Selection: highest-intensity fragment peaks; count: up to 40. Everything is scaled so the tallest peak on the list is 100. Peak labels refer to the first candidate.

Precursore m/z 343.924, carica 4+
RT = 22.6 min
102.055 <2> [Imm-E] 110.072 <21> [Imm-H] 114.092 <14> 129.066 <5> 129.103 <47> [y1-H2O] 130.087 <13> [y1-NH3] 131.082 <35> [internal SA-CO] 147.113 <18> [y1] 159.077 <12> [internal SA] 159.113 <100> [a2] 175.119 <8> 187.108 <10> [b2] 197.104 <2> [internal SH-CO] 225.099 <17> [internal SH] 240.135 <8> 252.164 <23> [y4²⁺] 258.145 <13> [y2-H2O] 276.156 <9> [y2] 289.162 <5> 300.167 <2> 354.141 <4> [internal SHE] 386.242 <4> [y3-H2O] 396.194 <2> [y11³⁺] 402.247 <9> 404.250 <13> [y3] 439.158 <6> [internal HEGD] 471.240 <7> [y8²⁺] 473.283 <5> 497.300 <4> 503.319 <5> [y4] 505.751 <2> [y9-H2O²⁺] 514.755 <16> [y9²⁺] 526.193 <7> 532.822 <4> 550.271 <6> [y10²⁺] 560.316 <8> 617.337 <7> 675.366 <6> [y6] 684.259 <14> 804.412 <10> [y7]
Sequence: SVSASHEGDVKEK
Confidence: 99%
Not ruled out: nothing close
Monoisotopic mass: 1371.6630 Da; Cleavages seen: 10 of 12; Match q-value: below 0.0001; From protein: Delta(14)-sterol reductase LBR (Lbr, Q3U9G9); Precursor neutral mass: 1371.667 Da

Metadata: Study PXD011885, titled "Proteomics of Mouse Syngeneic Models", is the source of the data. This sample is of Mus musculus origin. Experimental condition: strain: LLCsr; tumor type: lung cancer; extract: membrane-enriched fraction. The digest was prepared with trypsin. Fragment spectra were generated by HCD and measured on Q Exactive.